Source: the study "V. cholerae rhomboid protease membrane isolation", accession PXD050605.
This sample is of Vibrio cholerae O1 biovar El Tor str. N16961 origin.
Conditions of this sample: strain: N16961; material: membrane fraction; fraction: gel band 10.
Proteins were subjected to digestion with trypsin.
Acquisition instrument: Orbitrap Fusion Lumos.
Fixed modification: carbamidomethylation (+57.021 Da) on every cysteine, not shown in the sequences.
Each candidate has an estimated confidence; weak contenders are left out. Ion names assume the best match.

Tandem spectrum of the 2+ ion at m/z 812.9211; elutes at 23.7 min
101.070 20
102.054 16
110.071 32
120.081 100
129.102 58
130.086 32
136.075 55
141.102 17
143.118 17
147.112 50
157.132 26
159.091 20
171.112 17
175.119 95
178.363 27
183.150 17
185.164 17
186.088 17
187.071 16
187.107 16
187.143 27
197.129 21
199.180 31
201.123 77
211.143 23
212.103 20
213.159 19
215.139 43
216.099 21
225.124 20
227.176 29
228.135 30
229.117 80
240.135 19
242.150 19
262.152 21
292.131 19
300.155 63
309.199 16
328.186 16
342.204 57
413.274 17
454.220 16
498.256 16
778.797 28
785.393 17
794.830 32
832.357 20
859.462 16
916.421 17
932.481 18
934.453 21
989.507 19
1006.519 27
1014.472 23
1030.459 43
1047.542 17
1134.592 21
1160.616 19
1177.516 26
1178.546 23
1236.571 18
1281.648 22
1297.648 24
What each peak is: 175.119: y1, 262.152: y2, 859.462: y7, 1006.519: y8, 1134.592: y9, 1297.648: y10, 229.117: b2, 328.186: b3, 989.507: y8-NH3, 201.123: a2, 342.204: int(VIE), 101.070: imm(Q), 102.054: imm(E), 120.081: imm(F), 136.075: imm(Y)
Peptide matches:
1) DLVYQFQQVIESR	0.99
Formula: C73H113N19O23 | Calculated mass: 1623.8257 Da | Protein: DNA-binding protein H-NS-like N-terminal domain-containing protein (VC_0070, Q9KVR9) | Protein positions: 53-65 | Precursor neutral mass: 1623.828 Da | Residues the ladder does not order: D1-L2, Q7-E11